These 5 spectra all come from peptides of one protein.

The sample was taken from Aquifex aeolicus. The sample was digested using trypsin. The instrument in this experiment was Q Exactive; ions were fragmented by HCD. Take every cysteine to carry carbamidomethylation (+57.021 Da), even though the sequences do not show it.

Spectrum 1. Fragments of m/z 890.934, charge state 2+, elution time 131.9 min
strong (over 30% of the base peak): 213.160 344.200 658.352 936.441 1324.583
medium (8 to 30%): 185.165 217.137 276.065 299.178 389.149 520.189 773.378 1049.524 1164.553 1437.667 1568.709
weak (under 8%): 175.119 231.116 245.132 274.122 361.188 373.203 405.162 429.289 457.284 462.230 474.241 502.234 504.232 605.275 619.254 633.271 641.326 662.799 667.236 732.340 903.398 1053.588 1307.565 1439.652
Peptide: LVMICDIYDPVTGER
Estimated confidence: high
Also possible: -
Explained peaks: 175.119 = y1 | 462.230 = y4 | 658.352 = y6 | 773.378 = y7 | 936.441 = y8 | 1049.524 = y9 | 1164.553 = y10 | 1324.583 = y11 | 662.799 = y11(2+) | 1437.667 = y12 | 1568.709 = y13 | 213.160 = b2 | 344.200 = b3 | 457.284 = b4 | 732.340 = b6 | 641.326 = y6-17 | 1307.565 = y11-17 | 185.165 = a2 | 429.289 = a4 | 217.137 = int(MI-28) | 231.116 = int(VM) | 245.132 = int(MI) | 274.122 = int(IC) | 276.065 = int(CD) | 389.149 = int(ICD) | 405.162 = int(MIC) | 502.234 = int(ICDI) | 504.232 = int(VMIC) | 520.189 = int(MICD)

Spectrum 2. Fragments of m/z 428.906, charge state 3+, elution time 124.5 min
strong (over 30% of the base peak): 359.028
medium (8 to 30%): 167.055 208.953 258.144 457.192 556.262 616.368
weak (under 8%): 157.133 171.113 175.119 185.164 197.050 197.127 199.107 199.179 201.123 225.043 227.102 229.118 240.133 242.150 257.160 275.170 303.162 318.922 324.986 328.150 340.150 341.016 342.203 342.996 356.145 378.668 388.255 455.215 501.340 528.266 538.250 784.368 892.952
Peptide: TPEEVLDLIQK
Estimated confidence: high
Also possible: -
Explained peaks: 275.170 = y2 | 388.255 = y3 | 501.340 = y4 | 616.368 = y5 | 199.107 = b2 | 328.150 = b3 | 457.192 = b4 | 556.262 = b5 | 784.368 = b7 | 257.160 = y2-18 | 258.144 = y2-17 | 538.250 = b5-18 | 171.113 = a2 | 528.266 = a5 | 342.203 = int(EVL) | 356.145 = int(PEE) | 455.215 = int(PEEV)

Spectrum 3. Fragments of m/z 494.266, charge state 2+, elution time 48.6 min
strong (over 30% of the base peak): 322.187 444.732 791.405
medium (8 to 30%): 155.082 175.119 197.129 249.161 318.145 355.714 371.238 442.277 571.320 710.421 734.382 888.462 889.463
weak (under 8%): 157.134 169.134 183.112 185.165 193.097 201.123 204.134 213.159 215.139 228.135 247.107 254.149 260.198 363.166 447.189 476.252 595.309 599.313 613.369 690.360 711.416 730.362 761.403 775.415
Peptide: VPGYEAPVR
Estimated confidence: high
Also possible: -
Explained peaks: 175.119 = y1 | 371.238 = y3 | 442.277 = y4 | 571.320 = y5 | 734.382 = y6 | 791.405 = y7 | 888.462 = y8 | 444.732 = y8(2+) | 197.129 = b2 | 254.149 = b3 | 169.134 = a2 | 155.082 = int(PG) | 318.145 = int(PGY) | 447.189 = int(PGYE) | 889.463 = y8 M+1

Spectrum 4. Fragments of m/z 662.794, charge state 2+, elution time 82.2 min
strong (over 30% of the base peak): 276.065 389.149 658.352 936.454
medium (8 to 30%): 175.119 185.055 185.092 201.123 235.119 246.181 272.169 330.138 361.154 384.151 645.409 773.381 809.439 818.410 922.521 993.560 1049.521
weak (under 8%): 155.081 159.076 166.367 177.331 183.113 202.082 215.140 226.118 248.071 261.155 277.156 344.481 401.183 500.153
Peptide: CDIYDPVTGER
Estimated confidence: high
Also possible: -
Explained peaks: 175.119 = y1 | 658.352 = y6 | 773.381 = y7 | 1049.521 = y9 | 276.065 = b2 | 389.149 = b3 | 248.071 = a2 | 361.154 = a3 | 159.076 = int(TG) | 183.113 = int(VT-18) | 201.123 = int(VT) | 277.156 = int(IY)

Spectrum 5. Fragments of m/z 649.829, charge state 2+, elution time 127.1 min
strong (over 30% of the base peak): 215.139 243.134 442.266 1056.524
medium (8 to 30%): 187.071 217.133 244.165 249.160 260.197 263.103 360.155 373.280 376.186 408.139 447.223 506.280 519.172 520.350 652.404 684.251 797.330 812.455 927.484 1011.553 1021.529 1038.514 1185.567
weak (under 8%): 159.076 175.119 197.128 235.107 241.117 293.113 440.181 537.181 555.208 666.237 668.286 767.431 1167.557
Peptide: LEEDYEFLLK
Estimated confidence: high
Also possible: -
Explained peaks: 260.197 = y2 | 373.280 = y3 | 520.350 = y4 | 812.455 = y6 | 927.484 = y7 | 1056.524 = y8 | 1185.567 = y9 | 243.134 = b2 | 1038.514 = y8-18 | 1167.557 = y9-18 | 215.139 = a2 | 293.113 = int(YE) | 408.139 = int(EDY) | 440.181 = int(YEF) | 537.181 = int(EEDY) | 555.208 = int(DYEF)

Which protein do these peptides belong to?
Glutamine synthetase (glnA, O66514).

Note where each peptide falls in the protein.
TPEEVLDLIQK (5-15), LVMICDIYDPVTGER (89-103), CDIYDPVTGER (93-103), VPGYEAPVR (323-331), LEEDYEFLLK (422-431).

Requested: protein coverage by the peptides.
The protein has 469 residues and they cover 45 of them (10%).